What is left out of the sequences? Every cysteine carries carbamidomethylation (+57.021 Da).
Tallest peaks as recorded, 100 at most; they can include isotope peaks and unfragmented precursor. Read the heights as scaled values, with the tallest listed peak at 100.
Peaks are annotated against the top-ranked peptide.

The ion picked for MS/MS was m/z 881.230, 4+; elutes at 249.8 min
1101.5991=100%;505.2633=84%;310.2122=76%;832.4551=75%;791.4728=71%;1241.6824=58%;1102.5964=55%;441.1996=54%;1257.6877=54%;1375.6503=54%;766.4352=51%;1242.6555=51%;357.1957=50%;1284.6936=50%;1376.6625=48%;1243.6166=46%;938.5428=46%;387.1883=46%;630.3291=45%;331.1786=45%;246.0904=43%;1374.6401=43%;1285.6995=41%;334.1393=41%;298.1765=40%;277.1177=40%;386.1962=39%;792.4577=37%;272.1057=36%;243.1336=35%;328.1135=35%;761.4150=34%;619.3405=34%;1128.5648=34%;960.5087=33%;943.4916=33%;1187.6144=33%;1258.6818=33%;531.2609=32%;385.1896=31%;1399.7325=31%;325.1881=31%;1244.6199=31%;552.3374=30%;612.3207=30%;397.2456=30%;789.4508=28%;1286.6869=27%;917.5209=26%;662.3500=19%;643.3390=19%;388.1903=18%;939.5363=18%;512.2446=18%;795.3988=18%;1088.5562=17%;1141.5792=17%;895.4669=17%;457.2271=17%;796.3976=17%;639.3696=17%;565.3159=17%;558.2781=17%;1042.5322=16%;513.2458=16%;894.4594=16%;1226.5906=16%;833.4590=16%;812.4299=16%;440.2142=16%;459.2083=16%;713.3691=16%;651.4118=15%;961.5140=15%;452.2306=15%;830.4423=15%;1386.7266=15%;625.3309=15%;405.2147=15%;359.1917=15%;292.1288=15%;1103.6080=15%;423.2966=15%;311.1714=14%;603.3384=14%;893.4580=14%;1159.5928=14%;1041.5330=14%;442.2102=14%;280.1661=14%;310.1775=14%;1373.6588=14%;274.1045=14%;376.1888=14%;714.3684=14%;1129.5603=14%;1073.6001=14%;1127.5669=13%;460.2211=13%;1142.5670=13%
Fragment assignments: 505.2633 (y4); 662.3500 (y5 +R[Deamidated]); 761.4150 (y6 +V); 832.4551 (y7 +A); 960.5087 (y8 +Q); 1073.6001 (y9 +I); 1284.6936 (y11 +PN); 1399.7325 (y12 +D); 246.0904 (b3 +MGG); 460.2211 (b5 +IT); 531.2609 (b6 +A); 630.3291 (b7 +V); 830.4423 (b9 +TV); 1159.5928 (b12 +NQS); 386.1962 (y3-H2O); 387.1883 (y3-NH3); 943.4916 (y8-NH3); 442.2102 (b5-H2O); 612.3207 (b7-H2O); 713.3691 (b8-H2O); 812.4299 (b9-H2O); 1141.5792 (b12-H2O); 1142.5670 (b12-NH3); 280.1661 (LSP-H2O internal); 298.1765 (LSP internal); 310.2122 (PLV internal); 325.1881 (PNI internal); 397.2456 (SPLV internal); 423.2966 (PLVL internal); 440.2142 (DPNI internal); 441.1996 (EVDP internal); 457.2271 (LEVD internal); 552.3374 (PLVLE internal); 651.4118 (PLVLEV internal); 388.1903 (y3-NH3 iso1); 714.3684 (b8-H2O iso1); 833.4590 (y7 iso1); 961.5140 (y8 iso1); 1285.6995 (y11 iso1)
Plausible peptides: {"MGGITAVTVNQSLLSPLVLEVDPNIQAVR[Deamidated]TQEK": "fairly confident, 95%", "MGGITAVTVNQSLLSPLVLEVDPNIQAVRTQ[Deamidated]EK": "doubtful, 5%"}
Formula: C153H261N41O51S
Theoretical neutral mass: 3520.8811 Da
Share of listed intensity explained: 40%
Cleavages seen: 14 of 32
Protein: Keratin, type II cytoskeletal 8 (KRT8, P05787)
Position in protein: 60-92
Precursor neutral mass: 3520.891 Da
Stretches of unproven order: M1-G3, I4-T5, T8-V9, N10-S12, L13-V21, P23-N24, T30-K33

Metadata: Origin (species): Homo sapiens. Conditions of this sample: material: colon mucosa biopsy (sigmoid); clinical group: healthy control; method: nanoLC C18, Q Exactive Plus, positive DDA, label-free. Which fragmentation method? HCD.